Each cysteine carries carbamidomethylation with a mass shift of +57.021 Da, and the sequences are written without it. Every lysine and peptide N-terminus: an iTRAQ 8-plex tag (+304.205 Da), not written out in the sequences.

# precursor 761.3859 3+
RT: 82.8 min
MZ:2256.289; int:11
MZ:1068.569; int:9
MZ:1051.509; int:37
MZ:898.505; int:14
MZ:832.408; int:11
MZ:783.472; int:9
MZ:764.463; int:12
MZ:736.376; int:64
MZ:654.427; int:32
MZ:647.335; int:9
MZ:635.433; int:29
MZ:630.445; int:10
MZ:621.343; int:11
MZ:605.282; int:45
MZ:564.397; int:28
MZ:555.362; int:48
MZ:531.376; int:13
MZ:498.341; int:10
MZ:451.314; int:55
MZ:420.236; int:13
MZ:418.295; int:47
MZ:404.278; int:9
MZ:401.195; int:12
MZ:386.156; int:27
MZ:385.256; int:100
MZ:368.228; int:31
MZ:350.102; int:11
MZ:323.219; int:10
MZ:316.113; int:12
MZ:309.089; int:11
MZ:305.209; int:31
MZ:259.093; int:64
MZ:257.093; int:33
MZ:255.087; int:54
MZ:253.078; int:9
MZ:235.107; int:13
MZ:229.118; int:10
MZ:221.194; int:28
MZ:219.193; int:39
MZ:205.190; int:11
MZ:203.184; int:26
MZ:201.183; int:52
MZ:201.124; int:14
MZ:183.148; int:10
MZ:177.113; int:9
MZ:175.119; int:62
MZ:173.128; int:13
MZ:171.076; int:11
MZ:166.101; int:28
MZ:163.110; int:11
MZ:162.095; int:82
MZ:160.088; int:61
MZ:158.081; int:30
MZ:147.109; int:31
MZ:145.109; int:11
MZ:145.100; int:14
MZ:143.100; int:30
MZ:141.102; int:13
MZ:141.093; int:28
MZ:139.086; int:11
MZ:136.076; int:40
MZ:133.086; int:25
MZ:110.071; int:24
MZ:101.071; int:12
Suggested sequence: STQDLSDVSM[Oxidation]DEVGIPLR
How sure: confident, 99%
Formula: C88[13C]7H160N25[15N]O36S
Calculated monoisotopic mass: 2281.1414 Da
Precursor mass error: -2.4 ppm
Matched intensity: 27%
Cleavages seen: 10 of 17
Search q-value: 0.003
Protein: Sorbin and SH3 domain-containing protein 1 (SORBS1, Q9BX66)
Observed mass: 2281.136 Da
Marked peaks:
385.256  y3
736.376  b4
175.119  y1
555.362  y5
1051.509  b7
654.427  y6
368.228  y3-NH3
898.505  y8
101.071  imm(Q)
350.102  int(SM[Oxidation]D)
621.343  b3
498.341  y4
783.472  y7
1068.569  y10-CH4SO

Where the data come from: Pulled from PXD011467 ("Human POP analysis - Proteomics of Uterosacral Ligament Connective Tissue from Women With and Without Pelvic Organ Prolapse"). Source species: Homo sapiens. Conditions of this sample: material: uterosacral ligament connective tissue. The protein sample was treated with trypsin for digestion. Tandem mass spectra were obtained on Q Exactive.